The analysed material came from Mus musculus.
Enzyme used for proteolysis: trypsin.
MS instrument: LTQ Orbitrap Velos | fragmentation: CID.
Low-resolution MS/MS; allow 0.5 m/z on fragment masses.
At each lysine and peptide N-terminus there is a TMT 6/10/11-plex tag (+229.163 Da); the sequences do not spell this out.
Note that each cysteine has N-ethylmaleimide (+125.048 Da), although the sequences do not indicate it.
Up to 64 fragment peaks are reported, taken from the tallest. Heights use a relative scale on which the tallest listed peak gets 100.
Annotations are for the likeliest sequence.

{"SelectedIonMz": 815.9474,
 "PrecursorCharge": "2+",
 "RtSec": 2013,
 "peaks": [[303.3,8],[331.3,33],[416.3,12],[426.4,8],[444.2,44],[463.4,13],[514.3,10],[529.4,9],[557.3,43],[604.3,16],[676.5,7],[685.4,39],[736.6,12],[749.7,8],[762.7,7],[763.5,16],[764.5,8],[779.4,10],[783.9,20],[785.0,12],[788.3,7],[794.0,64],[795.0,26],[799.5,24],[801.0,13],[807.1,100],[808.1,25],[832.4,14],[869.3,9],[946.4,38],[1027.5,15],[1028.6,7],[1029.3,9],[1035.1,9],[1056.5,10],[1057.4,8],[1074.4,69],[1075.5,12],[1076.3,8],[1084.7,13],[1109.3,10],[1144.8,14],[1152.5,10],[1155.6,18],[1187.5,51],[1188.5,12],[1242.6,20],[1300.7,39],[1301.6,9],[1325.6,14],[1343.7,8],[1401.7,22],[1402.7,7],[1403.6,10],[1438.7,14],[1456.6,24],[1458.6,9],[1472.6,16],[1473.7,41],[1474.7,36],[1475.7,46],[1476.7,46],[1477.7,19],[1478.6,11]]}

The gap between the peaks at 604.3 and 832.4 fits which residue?
The match is cysteine (C) with N-ethylmaleimide: gap 228.1, residue mass 228.1.

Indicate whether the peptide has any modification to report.
None to report.

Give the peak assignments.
{"331.3": "b1", "416.3": "a2", "426.4": "b2-H2O", "444.2": "b2", "529.4": "a3", "557.3": "b3", "604.3": "y6", "685.4": "b4", "799.5": "b5", "807.1": "prec-H2O^2", "832.4": "y7", "946.4": "y8", "1027.5": "b6", "1028.6": "b6+i", "1056.5": "a7 or y9-H2O", "1074.4": "y9", "1075.5": "y9+i", "1155.6": "b8", "1187.5": "y10", "1188.5": "y10+i", "1242.6": "b9", "1300.7": "y11", "1301.6": "y11+i", "1325.6": "b10-H2O", "1343.7": "b10", "1438.7": "b11-H2O", "1456.6": "b11"}

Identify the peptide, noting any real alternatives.
TLIQNCGASTIR, probability 0.99